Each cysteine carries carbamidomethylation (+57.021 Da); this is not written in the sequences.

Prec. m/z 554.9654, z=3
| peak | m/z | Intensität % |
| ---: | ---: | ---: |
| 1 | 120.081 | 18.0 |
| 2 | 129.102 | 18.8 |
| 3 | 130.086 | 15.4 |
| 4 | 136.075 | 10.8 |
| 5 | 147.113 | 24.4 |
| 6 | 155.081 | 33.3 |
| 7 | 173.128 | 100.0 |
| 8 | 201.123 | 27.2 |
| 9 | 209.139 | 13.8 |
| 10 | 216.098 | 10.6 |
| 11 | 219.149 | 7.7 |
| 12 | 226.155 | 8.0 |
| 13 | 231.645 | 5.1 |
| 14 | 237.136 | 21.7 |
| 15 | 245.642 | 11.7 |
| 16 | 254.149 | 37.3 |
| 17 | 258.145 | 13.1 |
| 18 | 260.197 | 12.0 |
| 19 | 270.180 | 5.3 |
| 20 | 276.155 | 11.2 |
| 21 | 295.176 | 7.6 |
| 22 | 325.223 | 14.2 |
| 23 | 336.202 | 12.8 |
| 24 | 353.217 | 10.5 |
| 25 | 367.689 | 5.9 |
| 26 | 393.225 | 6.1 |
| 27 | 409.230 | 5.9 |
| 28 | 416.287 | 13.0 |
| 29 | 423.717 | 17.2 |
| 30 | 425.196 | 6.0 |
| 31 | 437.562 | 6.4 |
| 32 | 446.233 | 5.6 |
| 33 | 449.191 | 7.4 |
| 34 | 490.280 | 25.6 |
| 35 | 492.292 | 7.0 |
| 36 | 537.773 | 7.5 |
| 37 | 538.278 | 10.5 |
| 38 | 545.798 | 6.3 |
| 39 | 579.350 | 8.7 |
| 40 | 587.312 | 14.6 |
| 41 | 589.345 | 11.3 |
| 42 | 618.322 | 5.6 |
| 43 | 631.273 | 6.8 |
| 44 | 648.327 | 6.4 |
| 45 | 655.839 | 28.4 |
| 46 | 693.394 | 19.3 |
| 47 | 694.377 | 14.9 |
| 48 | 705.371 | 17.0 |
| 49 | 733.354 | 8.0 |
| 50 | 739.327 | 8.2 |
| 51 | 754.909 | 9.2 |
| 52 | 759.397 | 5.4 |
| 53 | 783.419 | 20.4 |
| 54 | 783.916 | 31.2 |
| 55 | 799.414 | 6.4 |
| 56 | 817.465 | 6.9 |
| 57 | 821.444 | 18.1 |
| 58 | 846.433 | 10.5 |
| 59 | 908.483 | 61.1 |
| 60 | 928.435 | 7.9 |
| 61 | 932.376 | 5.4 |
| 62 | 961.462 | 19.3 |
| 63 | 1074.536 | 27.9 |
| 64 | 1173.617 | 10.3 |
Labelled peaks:
- y(1), 147.11
- y(2), 276.16
- y(5), 618.32
- y(6), 733.35
- y(7), 846.43
- y(7)^2, 423.72
- y(8), 961.46
- y(9), 1074.54
- y(9)^2, 537.77
- y(10), 1173.62
- y(10)^2, 587.31
- y(11)^2, 655.84
- y(12)^2, 705.37
- y(13)^2, 754.91
- y(14)^2, 783.42
- b(2), 155.08
- b(3), 254.15
- b(4), 353.22
- b(5), 490.28
- b(5)^2, 245.64
- b(6), 589.35
- b(6)^2, 295.18
- b(8), 817.47
- b(8)^2, 409.23
- b(13)^2, 694.38
- y(1)-H2O, 129.10
- y(1)-NH3, 130.09
- y(2)-H2O, 258.15
- a(3), 226.16
- a(4), 325.22
- internal-VH-CO, 209.14
- internal-VH, 237.14
- internal-VVH, 336.20
- internal-GVVH, 393.23
- y(14)^2 M+1, 783.92
Best hit: PGVVHVIDIDRGEEK
Est. probability: 99%
PTMs: none
Formula: C72H119N21O24
Precursor error: +0.4 ppm
Intensity explained: 57%
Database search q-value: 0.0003
Precursor neutral mass: 1661.874 Da
Residues the ladder does not order: R11-E13

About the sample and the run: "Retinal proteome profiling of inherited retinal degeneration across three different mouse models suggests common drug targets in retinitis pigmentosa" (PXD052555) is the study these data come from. Taxon: Mus musculus. Sample details: material: retina; genotype: Pde6b rd10 homozygous; health: retinitis pigmentosa model; time: postnatal day 38; setting: dark rearing to postnatal day 28, then cyclic light rearing for 9 days; sex: female. Digestion protease: trypsin. How were the spectra acquired? On Q Exactive, using HCD.